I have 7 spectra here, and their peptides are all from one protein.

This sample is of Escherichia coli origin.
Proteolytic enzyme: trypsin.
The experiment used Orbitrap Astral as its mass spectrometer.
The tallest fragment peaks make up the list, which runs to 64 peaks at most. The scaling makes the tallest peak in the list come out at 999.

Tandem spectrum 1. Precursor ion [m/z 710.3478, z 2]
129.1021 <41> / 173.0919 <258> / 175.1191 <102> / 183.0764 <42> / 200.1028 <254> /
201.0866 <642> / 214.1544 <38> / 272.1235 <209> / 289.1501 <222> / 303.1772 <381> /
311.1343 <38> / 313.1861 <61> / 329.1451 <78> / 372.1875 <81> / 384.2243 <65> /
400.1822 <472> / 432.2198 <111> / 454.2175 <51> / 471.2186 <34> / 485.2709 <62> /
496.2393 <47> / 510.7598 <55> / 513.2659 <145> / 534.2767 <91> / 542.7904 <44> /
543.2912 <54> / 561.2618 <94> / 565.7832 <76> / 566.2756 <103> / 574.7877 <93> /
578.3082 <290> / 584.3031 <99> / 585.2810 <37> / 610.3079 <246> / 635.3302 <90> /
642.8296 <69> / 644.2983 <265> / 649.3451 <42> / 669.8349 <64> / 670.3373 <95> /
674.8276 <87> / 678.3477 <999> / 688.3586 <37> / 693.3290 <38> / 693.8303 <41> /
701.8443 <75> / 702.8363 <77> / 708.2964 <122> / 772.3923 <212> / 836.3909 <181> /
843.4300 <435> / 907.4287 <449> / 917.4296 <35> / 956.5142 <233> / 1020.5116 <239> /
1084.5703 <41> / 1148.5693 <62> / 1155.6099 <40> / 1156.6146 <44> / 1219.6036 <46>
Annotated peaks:
173.0919	a2
175.1191	y1
183.0764	b2-H2O
200.1028	AQ internal
201.0866	b2
272.1235	b3
303.1772	y2
311.1343	EAQ-H2O internal
313.1861	AQI internal
329.1451	EAQ internal
372.1875	a4
384.2243	AQIA internal
400.1822	b4
432.2198	y3
454.2175	y7^2
485.2709	a5
496.2393	b5-NH3
510.7598	y8^2
513.2659	b5
542.7904	y9-CH4SO^2
543.2912	y9-CH4SO^2 isotope
561.2618	y4
565.7832	y9-H2O^2
566.2756	y9-NH3^2
574.7877	y9^2
578.3082	y10-CH4SO^2
584.3031	b6
610.3079	y10^2
642.8296	y11-CH4SO^2
644.2983	y5-CH4SO
674.8276	y11^2
678.3477	precursor-CH4SO^2
708.2964	y5
772.3923	y6-CH4SO
836.3909	y6
843.4300	y7-CH4SO
907.4287	y7
956.5142	y8-CH4SO
1020.5116	y8
1084.5703	y9-CH4SO
1148.5693	y9
1155.6099	y10-CH4SO
1156.6146	y10-CH4SO isotope
1219.6036	y10
Peptide call: AEAQIAKM(+15.99)EEQR 99%

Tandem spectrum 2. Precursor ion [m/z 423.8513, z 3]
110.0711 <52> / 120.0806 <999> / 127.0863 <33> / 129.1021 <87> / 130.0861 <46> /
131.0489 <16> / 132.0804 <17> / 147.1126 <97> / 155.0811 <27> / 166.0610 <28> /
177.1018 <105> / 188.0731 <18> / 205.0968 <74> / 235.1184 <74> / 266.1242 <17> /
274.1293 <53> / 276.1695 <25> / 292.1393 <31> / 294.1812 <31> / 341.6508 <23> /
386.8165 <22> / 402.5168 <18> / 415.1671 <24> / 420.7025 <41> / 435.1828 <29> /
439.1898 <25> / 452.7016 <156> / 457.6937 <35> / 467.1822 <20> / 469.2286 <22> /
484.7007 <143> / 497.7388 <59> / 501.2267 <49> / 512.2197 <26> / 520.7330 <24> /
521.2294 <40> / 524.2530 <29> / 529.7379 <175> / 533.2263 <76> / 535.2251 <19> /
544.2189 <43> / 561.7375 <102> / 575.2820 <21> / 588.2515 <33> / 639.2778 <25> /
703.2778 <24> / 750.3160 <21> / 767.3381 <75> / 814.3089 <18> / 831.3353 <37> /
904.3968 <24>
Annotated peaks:
110.0711	imm H
120.0806	imm F
127.0863	GP-CO internal
129.1021	y1-H2O
130.0861	y1-NH3
147.1126	y1
155.0811	GP internal
177.1018	a2
205.0968	b2
235.1184	PH internal
266.1242	HQ internal
276.1695	y2-H2O
292.1393	GPH internal
294.1812	y2
341.6508	b6^2
402.5168	precursor-CH4SO^3
415.1671	b7^2
452.7016	y7-CH4SO^2
484.7007	y7^2
501.2267	y8-CH4SO^2
524.2530	y4-CH4SO
529.7379	y9-CH4SO^2
533.2263	y8^2
561.7375	y9^2
588.2515	y4
639.2778	y5-CH4SO
703.2778	y5
767.3381	y6-CH4SO
814.3089	y6-NH3
831.3353	y6
904.3968	y7-CH4SO
Peptide call: FGPHQDM(+15.99)M(+15.99)FK 99%

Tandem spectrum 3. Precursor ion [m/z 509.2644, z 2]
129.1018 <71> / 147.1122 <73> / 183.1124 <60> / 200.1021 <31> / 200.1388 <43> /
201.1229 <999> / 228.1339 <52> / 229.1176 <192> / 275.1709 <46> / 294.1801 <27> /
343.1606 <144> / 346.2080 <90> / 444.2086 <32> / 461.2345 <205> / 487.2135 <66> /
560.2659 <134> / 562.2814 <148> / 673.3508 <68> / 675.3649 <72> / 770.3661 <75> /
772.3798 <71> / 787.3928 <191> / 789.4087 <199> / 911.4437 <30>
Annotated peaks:
129.1018	y1-H2O
147.1122	y1
200.1021	AQ internal
200.1388	LN-CO internal
201.1229	a2
228.1339	LN internal
229.1176	b2
275.1709	y2
343.1606	b3
346.2080	y3
444.2086	y4-NH3
461.2345	y4
562.2814	y5
675.3649	y6
772.3798	y7-NH3
789.4087	y7
Peptide call: DLNLTDAQK 99%

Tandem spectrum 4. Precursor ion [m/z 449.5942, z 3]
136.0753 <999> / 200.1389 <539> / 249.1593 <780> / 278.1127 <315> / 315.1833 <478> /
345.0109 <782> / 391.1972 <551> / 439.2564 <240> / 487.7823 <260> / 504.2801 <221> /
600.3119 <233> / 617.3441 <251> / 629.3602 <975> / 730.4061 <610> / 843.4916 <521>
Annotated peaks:
136.0753	imm Y
249.1593	a2
278.1127	YN internal
315.1833	y5^2
391.1972	b3
504.2801	b4
617.3441	y10^2
629.3602	y5
730.4061	y6
843.4916	y7
Peptide call: IYNILTPEQKK 99%

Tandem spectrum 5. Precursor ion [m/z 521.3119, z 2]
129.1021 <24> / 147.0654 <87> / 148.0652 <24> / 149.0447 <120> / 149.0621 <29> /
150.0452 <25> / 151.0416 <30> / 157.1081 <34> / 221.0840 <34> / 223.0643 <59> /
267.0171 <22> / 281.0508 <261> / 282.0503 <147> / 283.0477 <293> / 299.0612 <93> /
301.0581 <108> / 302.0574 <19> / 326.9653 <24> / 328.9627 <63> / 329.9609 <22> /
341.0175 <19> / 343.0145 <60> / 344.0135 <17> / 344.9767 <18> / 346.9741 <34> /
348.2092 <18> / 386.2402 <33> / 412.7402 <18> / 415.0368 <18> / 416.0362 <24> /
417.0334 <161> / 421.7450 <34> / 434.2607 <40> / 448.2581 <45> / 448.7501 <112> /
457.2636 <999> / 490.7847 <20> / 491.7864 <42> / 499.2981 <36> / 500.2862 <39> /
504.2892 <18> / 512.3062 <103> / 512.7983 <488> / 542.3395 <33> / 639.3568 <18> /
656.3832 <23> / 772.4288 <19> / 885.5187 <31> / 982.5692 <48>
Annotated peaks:
129.1021	y1-H2O
386.2402	y4
412.7402	b7^2
434.2607	y8-H2O^2
448.2581	b8^2
500.2862	b4
512.3062	precursor-H2O^2
512.7983	precursor-NH3^2
542.3395	y5
639.3568	b5-NH3
656.3832	b5
772.4288	y7
885.5187	y8
Peptide call: RLTERPAAK 99%

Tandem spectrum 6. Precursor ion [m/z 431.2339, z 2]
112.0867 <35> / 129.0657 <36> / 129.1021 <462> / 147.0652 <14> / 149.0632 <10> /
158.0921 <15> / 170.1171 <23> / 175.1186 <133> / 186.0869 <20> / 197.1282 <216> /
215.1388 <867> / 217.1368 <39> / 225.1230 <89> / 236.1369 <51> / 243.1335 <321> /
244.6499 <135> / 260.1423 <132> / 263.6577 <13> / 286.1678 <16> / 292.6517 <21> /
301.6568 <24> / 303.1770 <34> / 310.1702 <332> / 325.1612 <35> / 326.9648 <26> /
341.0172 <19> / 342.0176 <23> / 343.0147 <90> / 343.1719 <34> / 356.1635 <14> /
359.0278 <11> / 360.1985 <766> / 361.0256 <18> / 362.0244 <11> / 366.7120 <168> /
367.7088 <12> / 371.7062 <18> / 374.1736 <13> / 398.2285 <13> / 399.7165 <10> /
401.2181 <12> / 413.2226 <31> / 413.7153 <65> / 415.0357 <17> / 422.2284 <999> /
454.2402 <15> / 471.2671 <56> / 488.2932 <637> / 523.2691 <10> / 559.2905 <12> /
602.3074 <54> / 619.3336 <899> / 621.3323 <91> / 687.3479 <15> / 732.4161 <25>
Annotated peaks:
112.0867	imm R-NH3
158.0921	y1-NH3
175.1186	y1
186.0869	GQ internal
215.1388	a2
225.1230	b2-H2O
236.1369	y4-NH3^2
243.1335	b2
244.6499	y4^2
260.1423	MK internal
301.6568	y5-NH3^2
303.1770	y2
310.1702	y5^2
343.1719	y3-NH3
356.1635	b3-H2O
360.1985	y3
366.7120	y6^2
374.1736	b3
422.2284	precursor-H2O^2
471.2671	y4-NH3
488.2932	y4
559.2905	b5
602.3074	y5-NH3
619.3336	y5
687.3479	b6
732.4161	y6
Peptide call: EIMKGQR 99%

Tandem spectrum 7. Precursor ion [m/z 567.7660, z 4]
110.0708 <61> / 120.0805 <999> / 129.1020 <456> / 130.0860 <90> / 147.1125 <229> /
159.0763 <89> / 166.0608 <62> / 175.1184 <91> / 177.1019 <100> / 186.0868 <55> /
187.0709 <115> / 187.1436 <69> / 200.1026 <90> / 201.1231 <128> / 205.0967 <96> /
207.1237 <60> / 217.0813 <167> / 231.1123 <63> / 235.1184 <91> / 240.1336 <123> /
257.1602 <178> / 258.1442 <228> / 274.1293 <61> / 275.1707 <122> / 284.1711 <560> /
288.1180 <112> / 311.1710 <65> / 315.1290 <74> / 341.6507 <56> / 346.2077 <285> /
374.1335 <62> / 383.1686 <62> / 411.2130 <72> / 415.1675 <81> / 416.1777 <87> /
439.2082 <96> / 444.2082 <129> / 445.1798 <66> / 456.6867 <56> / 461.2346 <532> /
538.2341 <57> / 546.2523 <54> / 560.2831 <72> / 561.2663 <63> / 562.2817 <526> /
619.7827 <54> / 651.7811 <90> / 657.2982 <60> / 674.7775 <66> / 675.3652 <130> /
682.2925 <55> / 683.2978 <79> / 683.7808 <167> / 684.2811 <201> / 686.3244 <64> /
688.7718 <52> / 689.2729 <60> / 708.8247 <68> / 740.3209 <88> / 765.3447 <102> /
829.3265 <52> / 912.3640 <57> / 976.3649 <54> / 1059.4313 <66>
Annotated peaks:
110.0708	imm H
120.0805	imm F
129.1020	y1-H2O
130.0860	y1-NH3
147.1125	y1
159.0763	DA-CO internal
177.1019	a2
187.0709	DA internal
200.1026	AQ internal
205.0967	b2
207.1237	PH-CO internal
217.0813	TD internal
235.1184	PH internal
257.1602	y2-H2O
258.1442	y2-NH3
275.1707	y2
288.1180	TDA internal
315.1290	DAQ internal
341.6507	b6^2
346.2077	y3
411.2130	a4
415.1675	b7^2
416.1777	TDAQ internal
439.2082	b4
444.2082	y4-NH3
461.2346	y4
538.2341	M(+15.99)FKD internal
562.2817	y5
674.7775	b11-H2O^2
675.3652	y6
682.2925	b6
683.7808	b11^2
684.2811	b11^2 isotope
740.3209	b12^2
829.3265	b7
912.3640	b8-CH4SO
976.3649	b8
1059.4313	b9-CH4SO
Peptide call: FGPHQDM(+15.99)M(+15.99)FKDLNLTDAQK 99%

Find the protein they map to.
Periplasmic chaperone Spy (spy, Q8XDZ4).

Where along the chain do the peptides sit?
FGPHQDMMFK (44-53), FGPHQDMMFKDLNLTDAQK (44-62), DLNLTDAQK (54-62), EIMKGQR (67-73), AEAQIAKMEEQR (101-112), IYNILTPEQKK (126-136), RLTERPAAK (145-153).

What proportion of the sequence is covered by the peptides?
A total of 58 of 161 residues (36%).